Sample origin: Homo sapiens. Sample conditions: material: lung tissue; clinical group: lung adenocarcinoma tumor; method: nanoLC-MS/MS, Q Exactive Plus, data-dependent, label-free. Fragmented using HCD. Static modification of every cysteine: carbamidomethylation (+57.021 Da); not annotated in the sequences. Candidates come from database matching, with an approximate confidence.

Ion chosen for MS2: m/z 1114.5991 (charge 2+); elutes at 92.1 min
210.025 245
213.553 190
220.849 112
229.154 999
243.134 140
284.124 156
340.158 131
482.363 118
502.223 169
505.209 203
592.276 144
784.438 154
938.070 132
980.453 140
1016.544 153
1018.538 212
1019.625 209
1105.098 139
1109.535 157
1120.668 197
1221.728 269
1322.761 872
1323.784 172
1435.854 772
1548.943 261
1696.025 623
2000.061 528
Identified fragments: 229.15 y2 +PL, 1019.63 y9, 1120.67 y10 +T, 1221.73 y11 +T, 1322.76 y12 +T, 1435.85 y13 +L, 1548.94 y14 +L, 1696.03 y15 +F, 2000.06 b18
Best candidate: CSEGVFLLTTTPRPVIVEPL (prob. 90%)
Modifications: only the fixed ones | Precursor mass error: -3.9 ppm | Explained intensity: 62% | Protein match: Splicing factor, proline- and glutamine-rich (SFPQ, P23246) | Protein positions: 431-450 | Protein's organism: Homo sapiens | Measured neutral mass: 2227.184 Da | Order taken from the database: C1-V5, P12-E18, P19-L20